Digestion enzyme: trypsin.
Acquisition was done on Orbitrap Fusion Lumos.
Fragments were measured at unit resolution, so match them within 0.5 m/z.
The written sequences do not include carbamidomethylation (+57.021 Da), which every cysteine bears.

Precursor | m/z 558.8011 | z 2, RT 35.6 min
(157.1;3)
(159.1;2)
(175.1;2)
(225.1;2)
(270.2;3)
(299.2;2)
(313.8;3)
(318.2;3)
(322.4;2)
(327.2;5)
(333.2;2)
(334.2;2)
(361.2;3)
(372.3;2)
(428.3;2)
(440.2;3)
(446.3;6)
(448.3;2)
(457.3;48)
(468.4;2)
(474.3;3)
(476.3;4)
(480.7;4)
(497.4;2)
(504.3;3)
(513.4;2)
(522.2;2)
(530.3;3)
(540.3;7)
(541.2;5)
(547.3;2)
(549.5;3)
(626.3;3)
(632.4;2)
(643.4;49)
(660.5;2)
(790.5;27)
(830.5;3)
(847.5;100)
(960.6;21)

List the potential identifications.
GVIGFWPANR
Confidence: 0.99

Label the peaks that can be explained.
imm W: 159.1
y1: 175.1
b3: 270.2
a4: 299.2
y5^2: 322.4
b4: 327.2
y4-17: 440.2
a5: 446.3
y4: 457.3
b5: 474.3
y9^2: 530.3
y5-17: 626.3
a6: 632.4
y5: 643.4
b6: 660.5
y6: 790.5
y7-17: 830.5
y7: 847.5
y8: 960.6

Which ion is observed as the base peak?
m/z 847.5 is y7: the last 7 residues (GFWPANR), charge 1+.